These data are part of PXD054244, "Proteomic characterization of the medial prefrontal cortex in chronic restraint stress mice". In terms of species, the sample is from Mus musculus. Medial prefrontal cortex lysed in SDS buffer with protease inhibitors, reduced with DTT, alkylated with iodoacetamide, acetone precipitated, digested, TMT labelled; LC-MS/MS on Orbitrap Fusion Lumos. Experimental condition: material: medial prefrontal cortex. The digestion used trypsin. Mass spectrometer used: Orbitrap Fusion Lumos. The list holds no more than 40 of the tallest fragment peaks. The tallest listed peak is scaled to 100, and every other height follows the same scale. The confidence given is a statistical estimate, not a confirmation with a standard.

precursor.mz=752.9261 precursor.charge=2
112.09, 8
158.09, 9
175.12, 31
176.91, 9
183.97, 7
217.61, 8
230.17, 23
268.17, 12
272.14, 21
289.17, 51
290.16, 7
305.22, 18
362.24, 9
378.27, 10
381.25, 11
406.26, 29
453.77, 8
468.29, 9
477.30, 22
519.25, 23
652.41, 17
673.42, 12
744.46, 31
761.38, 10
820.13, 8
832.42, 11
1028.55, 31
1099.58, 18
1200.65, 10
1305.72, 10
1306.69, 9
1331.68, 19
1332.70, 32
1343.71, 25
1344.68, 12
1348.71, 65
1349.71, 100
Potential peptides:
* [TMTpro]-TAPVALETENR 0.90
Formula: C58[13C]7H110N16[15N]2O22
Theoretical neutral mass: 1503.8218 Da
Backbone bonds with an ion: 7 of 10
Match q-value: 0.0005
Source protein: Synaptotagmin-like protein 2 (Sytl2, Q99N50)
Protein's organism: Mus musculus
Neutral mass: 1503.838 Da
Annotation:
112.09, 8 (imm(R-NH3))
158.09, 9 (y_1-NH3)
175.12, 31 (y_1)
176.91, 9 (?)
183.97, 7 (?)
217.61, 8 (?)
230.17, 23 (?)
268.17, 12 (int(APV))
272.14, 21 (y_2-NH3)
289.17, 51 (y_2)
290.16, 7 (?)
305.22, 18 (tag ion)
362.24, 9 (?)
378.27, 10 (a_1)
381.25, 11 (int(PVAL))
406.26, 29 (b_1)
453.77, 8 (?)
468.29, 9 (?)
477.30, 22 (b_2)
519.25, 23 (y_4)
652.41, 17 (?)
673.42, 12 (b_4)
744.46, 31 (b_5)
761.38, 10 (y_6)
820.13, 8 (?)
832.42, 11 (y_7)
1028.55, 31 (y_9)
1099.58, 18 (y_10)
1200.65, 10 (?)
1305.72, 10 (?)
1306.69, 9 (?)
1331.68, 19 (?)
1332.70, 32 (?)
1343.71, 25 (?)
1344.68, 12 (?)
1348.71, 65 (?)
1349.71, 100 (?)